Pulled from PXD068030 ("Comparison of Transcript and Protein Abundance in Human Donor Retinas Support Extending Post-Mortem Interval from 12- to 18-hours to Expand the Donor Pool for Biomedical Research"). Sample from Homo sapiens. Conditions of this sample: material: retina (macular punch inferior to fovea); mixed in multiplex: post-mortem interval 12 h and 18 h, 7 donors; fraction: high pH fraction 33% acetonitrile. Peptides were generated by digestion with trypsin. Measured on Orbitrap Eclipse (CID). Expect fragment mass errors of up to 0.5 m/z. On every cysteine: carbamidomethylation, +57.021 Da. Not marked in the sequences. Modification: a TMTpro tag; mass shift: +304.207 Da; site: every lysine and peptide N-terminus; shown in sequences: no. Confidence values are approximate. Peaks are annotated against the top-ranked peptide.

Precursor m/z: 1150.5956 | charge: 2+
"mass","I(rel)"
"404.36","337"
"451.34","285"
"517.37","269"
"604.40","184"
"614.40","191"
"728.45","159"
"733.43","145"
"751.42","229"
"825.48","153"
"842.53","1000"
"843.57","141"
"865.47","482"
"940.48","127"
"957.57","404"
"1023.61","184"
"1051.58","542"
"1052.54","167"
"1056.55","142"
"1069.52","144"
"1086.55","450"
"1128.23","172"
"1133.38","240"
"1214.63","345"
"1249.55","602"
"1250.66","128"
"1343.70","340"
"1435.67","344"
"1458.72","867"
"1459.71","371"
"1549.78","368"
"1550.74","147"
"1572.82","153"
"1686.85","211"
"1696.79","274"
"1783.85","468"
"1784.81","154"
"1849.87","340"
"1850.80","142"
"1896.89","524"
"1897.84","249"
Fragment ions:
y1 +K 451.34
y2 +Y 614.40
y3 +N 728.45
y4 +N 842.53
y5 +D 957.57
y6 +E 1086.55
y7 +Y 1249.55
y8 +W 1435.67
y9 +N 1549.78
y10 +F 1696.79
y11 +S 1783.85
y12 +L 1896.89
b1 +V 404.36
b2 +L 517.37
b3 +S 604.40
b4 +F 751.42
b5 +N 865.47
b6 +W 1051.58
b7 +Y 1214.63
b8 +E 1343.70
b9 +D 1458.72
b10 +N 1572.82
b11 +N 1686.85
b12 +Y 1849.87
y4-NH3 825.48
y5-NH3 940.48
y6-NH3 1069.52
b4-H2O 733.43
a6 1023.61
y4+i 843.57
b6+i 1052.54
y7+i 1250.66
b9+i 1459.71
y9+i 1550.74
y11+i 1784.81
b12+i 1850.80
y12+i 1897.84
Peptide: VLSFNWYEDNNYK
How sure: confident, 99%
Mods: only the fixed ones
Chemical formula: C95[13C]14H156N20[15N]4O30
Calculated monoisotopic mass: 2299.1770 Da
Error: -0.2 ppm
Protein: Retinal-specific phospholipid-transporting ATPase ABCA4 (ABCA4, P78363)
Residues: 334-346
Species: Homo sapiens
Measured neutral mass: 2299.177 Da